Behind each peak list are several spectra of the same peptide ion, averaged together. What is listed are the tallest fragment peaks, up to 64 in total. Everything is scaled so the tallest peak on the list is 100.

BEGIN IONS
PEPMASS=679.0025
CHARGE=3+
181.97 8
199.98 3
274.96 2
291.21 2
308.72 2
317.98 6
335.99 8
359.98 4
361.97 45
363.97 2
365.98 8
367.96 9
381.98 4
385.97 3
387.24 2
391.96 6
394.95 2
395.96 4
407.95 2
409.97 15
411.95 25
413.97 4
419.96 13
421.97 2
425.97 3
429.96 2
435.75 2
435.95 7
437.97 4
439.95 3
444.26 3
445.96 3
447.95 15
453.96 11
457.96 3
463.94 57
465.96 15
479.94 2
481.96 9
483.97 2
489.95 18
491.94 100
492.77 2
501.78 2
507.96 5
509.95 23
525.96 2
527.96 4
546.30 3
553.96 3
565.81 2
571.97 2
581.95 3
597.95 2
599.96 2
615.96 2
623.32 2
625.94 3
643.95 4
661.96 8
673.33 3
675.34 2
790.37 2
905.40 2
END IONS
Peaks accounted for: {"444.26": "b5++", "673.33": "prec-NH3+++", "546.30": "y5", "675.34": "y6", "387.24": "b4++", "565.81": "b7++", "905.40": "y8", "492.77": "b6-NH3++", "790.37": "y7", "623.32": "b8++", "435.75": "b5-NH3++"}
Peptide: [iTRAQ4plex]-K[iTRAQ4plex]NLENNEDDETNVGR [90%]
Formula: C76[13C]6H135N25[15N]2O33; Explained intensity: 4%; Backbone bonds with an ion: 6 of 14; Order not shown by the fragments: K1-E4, N6-E7, T11-R15

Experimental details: The biological source of the sample is Plasmodium falciparum. Peptide fragmentation: HCD.